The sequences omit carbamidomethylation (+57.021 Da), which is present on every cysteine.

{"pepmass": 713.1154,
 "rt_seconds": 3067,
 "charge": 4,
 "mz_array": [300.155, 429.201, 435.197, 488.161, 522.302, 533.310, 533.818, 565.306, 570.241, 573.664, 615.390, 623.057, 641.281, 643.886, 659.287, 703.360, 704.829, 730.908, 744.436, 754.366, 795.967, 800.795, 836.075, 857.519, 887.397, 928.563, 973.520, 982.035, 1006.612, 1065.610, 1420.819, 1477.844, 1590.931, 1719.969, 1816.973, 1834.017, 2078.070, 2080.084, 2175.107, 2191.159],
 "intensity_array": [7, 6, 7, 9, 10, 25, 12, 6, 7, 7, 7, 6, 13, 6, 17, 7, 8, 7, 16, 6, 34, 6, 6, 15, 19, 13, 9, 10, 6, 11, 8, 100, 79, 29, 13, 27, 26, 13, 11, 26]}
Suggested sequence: LAEDETLDENELGEILHAIEKNVVR, confident, 99%
Elemental formula: C122H201N33O45
Calculated monoisotopic mass: 2848.4454 Da
Mass error: -4.5 ppm
Bonds covered: 14 of 24
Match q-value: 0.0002
Source protein: Polyribonucleotide nucleotidyltransferase (pnp, Q8X9M3)
Position in protein: 282-306
Precursor neutral mass: 2848.432 Da
Specificity: one end was not made by the enzyme
Annotated peaks: y5 (615.390) | y6 (744.436) | y7 (857.519) | y8 (928.563) | y9 (1065.610) | y9^2 (533.310) | y12 (1420.819) | y13 (1477.844) | y14 (1590.931) | y14^2 (795.967) | y15 (1719.969) | y16 (1834.017) | y17^2 (982.035) | y18 (2078.070) | y19 (2191.159) | b4 (429.201) | b6 (659.287) | b8 (887.397) | y13-17^2 (730.908) | y16-17 (1816.973) | y17-17^2 (973.520) | b6-18 (641.281) | b7-18 (754.366) | internal ELG (300.155) | internal DENE (488.161)

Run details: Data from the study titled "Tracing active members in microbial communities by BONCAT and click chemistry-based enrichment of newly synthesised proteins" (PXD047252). The study's record names Saccharomyces cerevisiae and Escherichia coli str. K-12 substr. W3110. Ball-mill lysis, acetone or methanol/chloroform protein extraction, click-chemistry biotin tagging, enrichment on amino acid-blocked streptavidin beads with DTT elution, FASP tryptic digestion; nanoLC timsTOF Pro in PASEF mode. Recorded for this sample: extract: newly synthesised protein eluate (amino acid-blocked streptavidin beads). Digestion was done with trypsin. Note that the instrument was Bruker Daltonics timsTOF series.